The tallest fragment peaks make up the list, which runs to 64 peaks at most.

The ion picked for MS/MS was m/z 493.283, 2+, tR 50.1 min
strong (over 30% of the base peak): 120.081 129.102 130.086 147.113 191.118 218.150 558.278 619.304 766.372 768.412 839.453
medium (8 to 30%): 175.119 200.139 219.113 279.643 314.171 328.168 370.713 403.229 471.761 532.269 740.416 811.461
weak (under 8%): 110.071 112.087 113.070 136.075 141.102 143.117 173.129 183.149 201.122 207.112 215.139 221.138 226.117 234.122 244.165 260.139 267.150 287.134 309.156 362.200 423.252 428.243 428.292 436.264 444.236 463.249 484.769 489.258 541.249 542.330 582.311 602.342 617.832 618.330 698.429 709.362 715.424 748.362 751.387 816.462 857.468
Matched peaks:
120.081	immonium F
558.278	b4
129.102	y1-H2O
218.150	y2
147.113	y1
768.412	b6
130.086	y1-NH3
839.453	b7
279.643	b4^2
740.416	a6
328.168	b5^2
811.461	a7
200.139	y2-H2O
484.769	p-NH3^2
698.429	y6
260.139	a2
201.122	y2-NH3
444.236	b3
751.387	b6-NH3
542.330	y5
112.087	immonium R-NH3
113.070	a1
541.249	b4-NH3
423.252	y7^2
Matches: {"[Delta:H(2)C(2)]-NFRNPLAK": "90%"}
Mods: an acetaldehyde adduct on the N-terminus | Cleavages seen: 7 of 7 | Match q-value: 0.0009 | Protein match: Alpha-enolase (ENO1, P06733) | Residues: 427-434 | Precursor neutral mass: 984.551 Da

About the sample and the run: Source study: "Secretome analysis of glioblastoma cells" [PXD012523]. The sample was taken from Homo sapiens. The sample: strain: LN308 glioblastoma cell line; material: conditioned medium (secretome); medium: serum-free DMEM; extract: ethanol-precipitated proteins, tryptic digest. Proteins were proteolysed with trypsin. Recorded with HCD fragmentation (instrument: Q Exactive).